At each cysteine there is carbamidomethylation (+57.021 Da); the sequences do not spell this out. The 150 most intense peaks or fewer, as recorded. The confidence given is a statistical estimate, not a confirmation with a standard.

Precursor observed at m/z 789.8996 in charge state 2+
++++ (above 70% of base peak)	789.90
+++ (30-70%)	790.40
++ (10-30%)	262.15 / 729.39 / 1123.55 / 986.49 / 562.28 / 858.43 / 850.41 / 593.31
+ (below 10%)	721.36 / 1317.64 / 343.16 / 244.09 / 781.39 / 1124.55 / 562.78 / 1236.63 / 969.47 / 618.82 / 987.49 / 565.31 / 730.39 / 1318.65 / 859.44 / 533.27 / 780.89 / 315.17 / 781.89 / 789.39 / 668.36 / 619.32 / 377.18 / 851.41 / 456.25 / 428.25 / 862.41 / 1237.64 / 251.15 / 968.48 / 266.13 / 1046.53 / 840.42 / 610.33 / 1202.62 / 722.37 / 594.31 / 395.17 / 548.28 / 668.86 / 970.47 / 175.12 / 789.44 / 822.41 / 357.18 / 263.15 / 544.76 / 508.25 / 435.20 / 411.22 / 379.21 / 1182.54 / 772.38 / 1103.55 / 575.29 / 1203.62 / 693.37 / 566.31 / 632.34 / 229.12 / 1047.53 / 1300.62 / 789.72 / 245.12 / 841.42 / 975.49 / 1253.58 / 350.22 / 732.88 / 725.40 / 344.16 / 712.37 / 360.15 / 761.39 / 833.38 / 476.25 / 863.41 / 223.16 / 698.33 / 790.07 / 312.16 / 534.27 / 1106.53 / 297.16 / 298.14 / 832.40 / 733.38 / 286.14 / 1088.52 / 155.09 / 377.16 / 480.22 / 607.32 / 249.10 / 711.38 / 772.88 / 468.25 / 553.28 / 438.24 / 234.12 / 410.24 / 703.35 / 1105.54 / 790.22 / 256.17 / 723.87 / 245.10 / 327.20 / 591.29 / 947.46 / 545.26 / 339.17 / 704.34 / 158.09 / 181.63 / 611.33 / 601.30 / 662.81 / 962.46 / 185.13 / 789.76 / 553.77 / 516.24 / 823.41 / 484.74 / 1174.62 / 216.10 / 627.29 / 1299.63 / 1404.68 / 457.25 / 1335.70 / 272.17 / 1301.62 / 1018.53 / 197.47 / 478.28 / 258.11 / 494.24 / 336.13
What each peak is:
precursor²⁺	789.90
precursor²⁺ iso1	790.40
y2	262.15
y7	729.39
y10	1123.55
y9	986.49
y10²⁺	562.28
y8	858.43
b8	850.41
b6	593.31
b7	721.36
b13	1317.64
b4	343.16
b3	244.09
precursor-NH3²⁺	781.39
y10 iso1	1124.55
y10²⁺ iso1	562.78
y11	1236.63
y9-NH3	969.47
y11²⁺	618.82
y9 iso1	987.49
a6	565.31
y7 iso1	730.39
b13 iso1	1318.65
y8 iso1	859.44
y5	533.27
precursor-H2O²⁺	780.89
a4	315.17
precursor-NH3²⁺ iso1	781.89
y12²⁺	668.36
y11²⁺ iso1	619.32
y3	377.18
b8 iso1	851.41
b5	456.25
a5	428.25
y11 iso1	1237.64
int(LH)	251.15
y9-H2O	968.48
int(HQ)	266.13
b10	1046.53
y8-H2O	840.42
b12	1202.62
b7 iso1	722.37
b6 iso1	594.31
int(HQE)	395.17
y12²⁺ iso1	668.86
y9-NH3 iso1	970.47
y1	175.12
a8	822.41
y2 iso1	263.15
int(LHQE)	508.25
int(LHQ)	379.21
b11	1103.55
b6-H2O	575.29
b12 iso1	1203.62
a7	693.37
a6 iso1	566.31
y6	632.34
int(EV)	229.12
b10 iso1	1047.53
b13-NH3	1300.62
y2-NH3	245.12
y8-H2O iso1	841.42
int(VLH)	350.22
y13²⁺	732.88
b4 iso1	344.16
y7-NH3	712.37
y3-NH3	360.15
y14²⁺	761.39
b8-NH3	833.38
y4	476.25
int(LH-CO)	223.16
y5 iso1	534.27
y10-NH3	1106.53
b8-H2O	832.40
y13²⁺ iso1	733.38
int(GEV)	286.14
int(HQE-H2O)	377.16
y7-H2O	711.38
int(PVGVD)	468.25
y10-H2O²⁺	553.28
b5-H2O	438.24
b7-H2O	703.35
y10-H2O	1105.54
int(VGV)	256.17
y13-H2O²⁺	723.87
b3 iso1	245.10
b9	947.46
b7-NH3	704.34
y1-NH3	158.09
y10-NH3²⁺	553.77
y5-NH3	516.24
a8 iso1	823.41
y9-H2O²⁺	484.74
a12	1174.62
a3	216.10
b13-H2O	1299.63
b14	1404.68
b5 iso1	457.25
y12	1335.70
b13-NH3 iso1	1301.62
a10	1018.53
int(VLHQ)	478.28
int(QE)	258.11
Peptide call: GGEVLHQEPVGVDSR (near certain, 99%)
Modifications: none; Molecular formula: C66H107N21O24; Precursor error: +3.1 ppm; Matched intensity: 93%; Neutral mass: 1577.785 Da; Residues the ladder does not order: none

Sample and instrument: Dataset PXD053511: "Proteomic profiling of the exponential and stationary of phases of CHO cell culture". Sample: Cricetulus griseus. Experimental condition: strain: CHO-K1GS (non-antibody producing); material: cell pellet; medium: CD FortiCHO with 4 mM L-glutamine; treatment: cycloheximide before harvest; dose: 100 µg/ml for 5 min; time: 96 h (exponential phase). Digest: trypsin. Which instrument and fragmentation? Orbitrap Eclipse and HCD.